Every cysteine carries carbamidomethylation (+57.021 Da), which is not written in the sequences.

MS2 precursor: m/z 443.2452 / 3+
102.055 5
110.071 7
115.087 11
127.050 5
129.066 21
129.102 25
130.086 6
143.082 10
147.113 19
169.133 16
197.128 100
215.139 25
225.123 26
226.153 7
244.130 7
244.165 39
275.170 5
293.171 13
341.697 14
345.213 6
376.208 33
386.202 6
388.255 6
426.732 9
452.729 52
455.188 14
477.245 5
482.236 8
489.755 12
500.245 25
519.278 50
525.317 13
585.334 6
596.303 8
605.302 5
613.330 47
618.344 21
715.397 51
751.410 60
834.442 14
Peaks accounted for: y1 = 147.11, y2 = 244.17, y3 = 345.21, y5 = 519.28, y6 = 618.34, y7 = 715.40, b2 = 143.08, b4 = 386.20, b5 = 500.25, b6 = 613.33, y1-H2O = 129.10, y1-NH3 = 130.09, y2-H2O = 226.15, b5-H2O = 482.24, b6-NH3 = 596.30, a2 = 115.09, a6 = 585.33
Best candidate: AADKNIPVSSTPK
ID confidence: very strong
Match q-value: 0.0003
From protein: Argininosuccinate synthase (SMACR_05724, A0A8S9A3T6)
Species: Sordaria macrospora
Neutral mass: 1326.714 Da
Residues the ladder does not order: D3-K4

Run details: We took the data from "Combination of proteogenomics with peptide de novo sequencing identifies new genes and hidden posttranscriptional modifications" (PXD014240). Species sampled: Sordaria macrospora. Sample conditions: strain: R19027 (wild type); genotype: wild type; genome: PRJNA391581; material: mycelium; time: 7 days; medium: BMM liquid medium; method: trypsin digestion, pH 8. Digestion: trypsin.